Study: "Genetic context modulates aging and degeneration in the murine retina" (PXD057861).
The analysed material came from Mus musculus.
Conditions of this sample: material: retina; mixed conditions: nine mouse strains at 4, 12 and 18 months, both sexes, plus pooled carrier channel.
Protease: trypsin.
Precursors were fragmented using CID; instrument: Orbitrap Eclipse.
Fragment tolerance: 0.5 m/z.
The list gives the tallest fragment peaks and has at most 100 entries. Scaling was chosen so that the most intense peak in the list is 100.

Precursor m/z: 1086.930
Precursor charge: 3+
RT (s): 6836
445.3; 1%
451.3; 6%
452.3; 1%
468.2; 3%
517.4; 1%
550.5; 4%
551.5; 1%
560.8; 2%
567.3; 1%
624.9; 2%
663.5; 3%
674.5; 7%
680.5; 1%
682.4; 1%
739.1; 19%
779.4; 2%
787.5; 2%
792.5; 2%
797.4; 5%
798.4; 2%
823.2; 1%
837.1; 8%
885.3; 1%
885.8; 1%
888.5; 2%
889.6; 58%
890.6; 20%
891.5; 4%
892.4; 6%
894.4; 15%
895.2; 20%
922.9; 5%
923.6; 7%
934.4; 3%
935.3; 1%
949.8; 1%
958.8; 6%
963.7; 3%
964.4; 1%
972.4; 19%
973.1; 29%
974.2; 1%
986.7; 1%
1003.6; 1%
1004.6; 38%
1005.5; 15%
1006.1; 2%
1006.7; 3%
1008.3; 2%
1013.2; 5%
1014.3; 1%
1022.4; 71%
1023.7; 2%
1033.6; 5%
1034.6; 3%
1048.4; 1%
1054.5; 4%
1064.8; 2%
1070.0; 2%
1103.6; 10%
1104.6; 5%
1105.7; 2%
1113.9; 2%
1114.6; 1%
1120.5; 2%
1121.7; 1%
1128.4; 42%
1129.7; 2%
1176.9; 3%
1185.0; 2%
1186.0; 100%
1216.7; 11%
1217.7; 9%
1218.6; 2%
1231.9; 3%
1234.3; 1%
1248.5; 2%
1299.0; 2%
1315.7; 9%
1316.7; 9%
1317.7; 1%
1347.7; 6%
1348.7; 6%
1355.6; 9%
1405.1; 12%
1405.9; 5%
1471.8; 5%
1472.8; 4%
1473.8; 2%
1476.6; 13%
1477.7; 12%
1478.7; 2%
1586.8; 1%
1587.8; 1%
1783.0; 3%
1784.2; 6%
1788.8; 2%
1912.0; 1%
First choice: [TMTpro]-DYVDHVSQVEPVDGVVLVDPELVK[TMTpro]
Confidence: confident
Modified residues: a TMTpro tag on the N-terminus and a TMTpro tag on K24
Monoisotopic mass: 3257.7681 Da
Share of listed intensity explained: 74%
Bonds covered: 18 of 23
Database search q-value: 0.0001
Taxon: Mus musculus
Measured neutral mass: 3257.768 Da
Labelled peaks:
451.3 y1
452.3 y1 isotope
624.9 b8++
663.5 y3
674.5 b9++
739.1 b10++
787.5 b11++
797.4 b4
798.4 b4 isotope
837.1 b12++
889.6 y5
890.6 y5 isotope
894.4 b13++
922.9 b14++
934.4 b5
935.3 b5 isotope
972.4 b15++
1004.6 y6
1022.4 b16++
1033.6 b6
1034.6 b6 isotope
1103.6 y7
1128.4 b18++
1186.0 b19++
1216.7 y8
1217.7 y8 isotope
1231.9 y20++
1315.7 y9
1316.7 y9 isotope
1347.7 b9
1348.7 b9 isotope
1355.6 b22++
1405.1 b23++
1471.8 y11
1472.8 y11 isotope
1476.6 b10
1477.7 b10 isotope
1783.0 y14
1912.0 y15